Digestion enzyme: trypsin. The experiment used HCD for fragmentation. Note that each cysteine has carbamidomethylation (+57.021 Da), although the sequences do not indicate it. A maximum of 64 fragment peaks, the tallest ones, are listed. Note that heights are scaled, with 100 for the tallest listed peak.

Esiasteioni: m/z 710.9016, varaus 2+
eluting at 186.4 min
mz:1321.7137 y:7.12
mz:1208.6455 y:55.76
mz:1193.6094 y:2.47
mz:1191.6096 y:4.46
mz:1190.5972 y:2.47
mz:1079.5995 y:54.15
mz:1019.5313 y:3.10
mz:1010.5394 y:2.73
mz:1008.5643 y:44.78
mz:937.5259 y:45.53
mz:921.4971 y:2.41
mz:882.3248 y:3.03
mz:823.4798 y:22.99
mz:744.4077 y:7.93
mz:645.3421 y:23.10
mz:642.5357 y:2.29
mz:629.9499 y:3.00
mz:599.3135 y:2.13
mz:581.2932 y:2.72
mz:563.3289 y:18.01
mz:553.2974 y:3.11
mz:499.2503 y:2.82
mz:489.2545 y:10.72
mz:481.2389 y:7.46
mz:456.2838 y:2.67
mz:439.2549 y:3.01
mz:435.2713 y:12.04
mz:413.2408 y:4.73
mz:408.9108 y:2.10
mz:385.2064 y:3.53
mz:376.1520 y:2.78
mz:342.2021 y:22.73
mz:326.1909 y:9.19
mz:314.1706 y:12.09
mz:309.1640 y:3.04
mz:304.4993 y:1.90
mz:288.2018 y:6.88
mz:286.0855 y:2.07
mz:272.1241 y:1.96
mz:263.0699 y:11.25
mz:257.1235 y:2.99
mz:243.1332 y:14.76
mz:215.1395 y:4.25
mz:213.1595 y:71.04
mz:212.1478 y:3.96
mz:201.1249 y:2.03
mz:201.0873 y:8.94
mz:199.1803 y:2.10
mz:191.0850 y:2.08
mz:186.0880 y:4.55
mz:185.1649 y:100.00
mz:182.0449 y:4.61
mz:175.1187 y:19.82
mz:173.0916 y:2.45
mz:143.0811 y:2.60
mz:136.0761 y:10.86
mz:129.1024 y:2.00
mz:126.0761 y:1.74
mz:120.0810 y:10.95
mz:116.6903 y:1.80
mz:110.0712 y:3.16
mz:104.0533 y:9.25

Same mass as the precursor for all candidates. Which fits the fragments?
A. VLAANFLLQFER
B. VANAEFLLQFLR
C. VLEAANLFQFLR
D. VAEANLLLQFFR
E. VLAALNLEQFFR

VLEAANLFQFLR, choice C.

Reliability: confident
Annotation:
a2	185.16
b2	213.16
y10	1208.65
y9	1079.60
y7	937.53
y8	1008.56
y6	823.48
b3	342.20
y1	175.12
y4	563.33
int(LE)	243.13
int(LEA)	314.17
y3	435.27
imm F	120.08
int(EA)	201.09
y11	1321.71
y2	288.20
b4	413.24
int(AN)	186.09
y10-NH3	1191.61
int(LE-CO)	215.14
int(LEAA)	385.21
int(AAN)	257.12
b6-NH3	581.29
int(AA)	143.08
int(EA-CO)	173.09
int(EAA)	272.12